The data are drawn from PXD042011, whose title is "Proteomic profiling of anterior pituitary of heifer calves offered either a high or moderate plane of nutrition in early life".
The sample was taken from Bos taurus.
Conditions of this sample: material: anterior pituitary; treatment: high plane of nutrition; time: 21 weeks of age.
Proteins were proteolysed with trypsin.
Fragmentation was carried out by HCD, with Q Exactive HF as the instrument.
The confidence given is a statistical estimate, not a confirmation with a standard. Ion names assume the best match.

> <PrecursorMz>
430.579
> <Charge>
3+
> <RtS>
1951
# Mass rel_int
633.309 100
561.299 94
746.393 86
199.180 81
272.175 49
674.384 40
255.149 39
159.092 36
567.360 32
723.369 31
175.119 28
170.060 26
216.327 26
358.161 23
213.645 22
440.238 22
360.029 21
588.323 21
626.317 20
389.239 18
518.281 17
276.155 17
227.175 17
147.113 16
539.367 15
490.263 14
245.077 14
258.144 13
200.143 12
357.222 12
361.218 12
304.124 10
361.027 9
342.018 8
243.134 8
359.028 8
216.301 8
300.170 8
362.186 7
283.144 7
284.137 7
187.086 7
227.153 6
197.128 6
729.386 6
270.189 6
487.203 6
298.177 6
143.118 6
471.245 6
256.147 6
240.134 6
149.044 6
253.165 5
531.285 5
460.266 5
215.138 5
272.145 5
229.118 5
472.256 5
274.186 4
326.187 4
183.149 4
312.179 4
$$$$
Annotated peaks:
  159.092 imm W
  175.119 y1
  253.165 b2-NH3
  270.189 b2
  312.179 y2
  357.222 b3
  362.186 y5²⁺
  440.238 y3
  539.367 a5
  567.360 b5
  626.317 y4
  723.369 y5
Best candidate: LRSPLPWQHR (confidence 0.99)
Mods: none
Chemical formula: C59H92N20O13
Share of listed intensity explained: 18%
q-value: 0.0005
Species: Bos taurus
Precursor neutral mass: 1288.715 Da
Residues whose order the peaks leave open: L1-R2, P4-L5